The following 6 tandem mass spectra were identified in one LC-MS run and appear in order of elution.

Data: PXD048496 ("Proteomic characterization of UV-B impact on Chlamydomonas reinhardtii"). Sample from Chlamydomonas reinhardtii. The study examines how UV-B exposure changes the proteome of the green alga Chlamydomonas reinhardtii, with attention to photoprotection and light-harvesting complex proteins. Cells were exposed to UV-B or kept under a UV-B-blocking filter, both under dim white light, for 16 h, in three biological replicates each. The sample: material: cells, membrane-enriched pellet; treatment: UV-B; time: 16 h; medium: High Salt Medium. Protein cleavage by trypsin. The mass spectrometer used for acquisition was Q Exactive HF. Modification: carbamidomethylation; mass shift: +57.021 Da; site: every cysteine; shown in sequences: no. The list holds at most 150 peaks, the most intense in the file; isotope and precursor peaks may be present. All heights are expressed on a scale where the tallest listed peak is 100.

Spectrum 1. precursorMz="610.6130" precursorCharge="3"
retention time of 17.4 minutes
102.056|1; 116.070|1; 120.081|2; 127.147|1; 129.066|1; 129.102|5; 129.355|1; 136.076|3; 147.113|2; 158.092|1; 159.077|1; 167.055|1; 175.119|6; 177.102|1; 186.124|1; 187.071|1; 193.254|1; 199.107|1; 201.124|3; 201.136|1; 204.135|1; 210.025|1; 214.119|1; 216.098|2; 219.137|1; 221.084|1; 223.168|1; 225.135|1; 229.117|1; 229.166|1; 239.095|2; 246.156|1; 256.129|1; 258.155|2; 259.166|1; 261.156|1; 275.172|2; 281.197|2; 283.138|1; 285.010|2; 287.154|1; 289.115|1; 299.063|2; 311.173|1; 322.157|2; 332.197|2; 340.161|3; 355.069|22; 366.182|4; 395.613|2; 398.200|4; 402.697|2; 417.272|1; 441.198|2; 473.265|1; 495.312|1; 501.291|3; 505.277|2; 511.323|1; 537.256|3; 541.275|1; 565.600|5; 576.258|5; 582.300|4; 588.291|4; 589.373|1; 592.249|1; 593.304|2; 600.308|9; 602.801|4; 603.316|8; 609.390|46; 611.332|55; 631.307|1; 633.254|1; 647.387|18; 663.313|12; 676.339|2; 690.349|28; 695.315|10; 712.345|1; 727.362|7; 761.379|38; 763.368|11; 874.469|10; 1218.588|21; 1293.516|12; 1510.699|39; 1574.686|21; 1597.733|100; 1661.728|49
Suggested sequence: APSGQGTNTFDRFEM[Oxidation]R, probability 90%
Mods: oxidation on M15; Formula: C76H116N24O27S; Mass error: +0.5 ppm; Intensity explained: 38%; Bond coverage: 5 of 15
Labelled peaks:
- 102.056: imm E
- 120.081: imm F
- 158.092: y1-17
- 175.119: y1
- 256.129: b3
- 258.155: y2-64
- 322.157: y2
- 663.313: y11-64(2+)
- 695.315: y11(2+)
- 1510.699: y13-64
- 1574.686: y13
- 1597.733: y14-64
- 1661.728: y14

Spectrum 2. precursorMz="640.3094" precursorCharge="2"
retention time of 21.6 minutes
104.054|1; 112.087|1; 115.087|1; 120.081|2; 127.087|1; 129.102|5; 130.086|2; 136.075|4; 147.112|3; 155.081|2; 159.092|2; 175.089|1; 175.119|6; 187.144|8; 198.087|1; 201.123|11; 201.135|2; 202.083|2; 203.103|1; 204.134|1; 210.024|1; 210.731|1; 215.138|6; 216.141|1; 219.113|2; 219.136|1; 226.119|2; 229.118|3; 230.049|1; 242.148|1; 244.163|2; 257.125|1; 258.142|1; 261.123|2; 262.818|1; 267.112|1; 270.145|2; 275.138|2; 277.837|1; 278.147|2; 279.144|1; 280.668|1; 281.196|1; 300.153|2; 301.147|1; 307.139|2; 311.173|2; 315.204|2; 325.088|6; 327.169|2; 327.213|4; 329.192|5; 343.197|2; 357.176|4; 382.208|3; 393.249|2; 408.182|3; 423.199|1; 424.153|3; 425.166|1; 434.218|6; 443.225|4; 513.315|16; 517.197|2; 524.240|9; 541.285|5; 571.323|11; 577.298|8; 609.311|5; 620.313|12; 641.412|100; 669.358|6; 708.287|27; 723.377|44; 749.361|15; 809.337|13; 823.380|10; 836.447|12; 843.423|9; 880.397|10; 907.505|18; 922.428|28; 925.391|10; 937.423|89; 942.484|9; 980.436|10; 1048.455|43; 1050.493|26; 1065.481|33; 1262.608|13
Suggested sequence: TLQGMESVCVR, probability 99%
Mods: only the fixed ones; Formula: C51H90N16O18S2; Mass error: -1.4 ppm; Intensity explained: 33%; Bond coverage: 7 of 10
Labelled peaks:
- 104.054: imm M
- 112.087: imm R-17
- 175.119: y1
- 187.144: a2
- 215.138: b2
- 216.141: b2 iso1
- 315.204: a3
- 343.197: b3
- 382.208: b4-18
- 434.218: y3
- 524.240: y9-18(2+)
- 620.313: y5
- 749.361: y6
- 880.397: y7
- 937.423: y8
- 1048.455: y9-17
- 1065.481: y9

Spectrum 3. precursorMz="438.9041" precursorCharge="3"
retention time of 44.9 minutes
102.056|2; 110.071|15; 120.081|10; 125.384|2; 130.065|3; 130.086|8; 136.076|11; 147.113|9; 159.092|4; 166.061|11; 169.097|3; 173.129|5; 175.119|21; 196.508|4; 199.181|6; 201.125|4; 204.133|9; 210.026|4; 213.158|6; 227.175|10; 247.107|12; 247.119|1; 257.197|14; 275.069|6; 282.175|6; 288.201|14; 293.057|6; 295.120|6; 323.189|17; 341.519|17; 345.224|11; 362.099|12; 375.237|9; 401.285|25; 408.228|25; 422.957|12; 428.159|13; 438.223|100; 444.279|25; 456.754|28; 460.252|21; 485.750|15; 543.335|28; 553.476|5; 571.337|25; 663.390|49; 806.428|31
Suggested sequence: AVGAPGTTSLDGLR, probability 90%
Mods: none; Formula: C55H95N17O20; Mass error: -2.6 ppm; Intensity explained: 10%; Bond coverage: 4 of 13
Labelled peaks:
- 175.119: y1
- 288.201: y2
- 345.224: y3
- 460.252: y4

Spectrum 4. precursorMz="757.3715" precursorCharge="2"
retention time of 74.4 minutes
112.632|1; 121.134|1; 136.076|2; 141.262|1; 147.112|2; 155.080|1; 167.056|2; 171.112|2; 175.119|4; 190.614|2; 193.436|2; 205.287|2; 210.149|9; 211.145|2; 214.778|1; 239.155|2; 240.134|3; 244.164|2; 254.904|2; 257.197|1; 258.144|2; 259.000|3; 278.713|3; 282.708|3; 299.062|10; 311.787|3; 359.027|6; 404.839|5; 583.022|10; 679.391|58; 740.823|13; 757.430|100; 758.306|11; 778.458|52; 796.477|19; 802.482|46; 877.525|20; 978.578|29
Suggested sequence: ASDDM[Oxidation]TVVPLFFR, probability 90%
Mods: oxidation on M5; Formula: C68H104N16O21S; Mass error: +0.1 ppm; Intensity explained: 38%; Bond coverage: 5 of 12
Labelled peaks:
- 175.119: y1
- 211.145: int. PL
- 679.391: y5
- 778.458: y6
- 877.525: y7
- 978.578: y8

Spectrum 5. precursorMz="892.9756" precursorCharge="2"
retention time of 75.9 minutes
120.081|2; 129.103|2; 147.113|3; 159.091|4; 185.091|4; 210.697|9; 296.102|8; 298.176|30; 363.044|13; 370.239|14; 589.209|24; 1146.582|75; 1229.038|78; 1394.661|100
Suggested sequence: SPLIIDPSTQASEWLK, probability 90%
Mods: none; Formula: C81H129N19O26; Mass error: +0.6 ppm; Intensity explained: 32%; Bond coverage: 4 of 15
Labelled peaks:
- 129.103: y1-18
- 147.113: y1
- 159.091: imm W
- 185.091: b2
- 298.176: b3
- 1146.582: y10

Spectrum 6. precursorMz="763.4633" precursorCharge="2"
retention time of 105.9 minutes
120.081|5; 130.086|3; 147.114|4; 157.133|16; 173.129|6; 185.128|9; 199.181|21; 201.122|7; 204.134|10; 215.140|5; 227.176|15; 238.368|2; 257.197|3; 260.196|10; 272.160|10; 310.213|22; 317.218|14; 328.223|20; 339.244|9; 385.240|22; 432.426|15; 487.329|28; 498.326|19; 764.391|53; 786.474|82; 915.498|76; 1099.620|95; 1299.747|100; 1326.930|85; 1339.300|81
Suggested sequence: IITVALEGLENILK, probability 99%
Mods: none; Formula: C70H124N16O21; Mass error: -0.4 ppm; Intensity explained: 65%; Bond coverage: 9 of 13
Labelled peaks:
- 130.086: y1-17
- 147.114: y1
- 157.133: int. AL-28
- 173.129: int. TV-28
- 185.128: int. AL
- 199.181: a2
- 201.122: int. TV
- 215.140: int. IT
- 227.176: b2
- 260.196: y2
- 272.160: int. TVA
- 310.213: b3-18
- 328.223: b3
- 487.329: y4
- 498.326: b5
- 786.474: y7
- 915.498: y8
- 1099.620: y10
- 1299.747: y12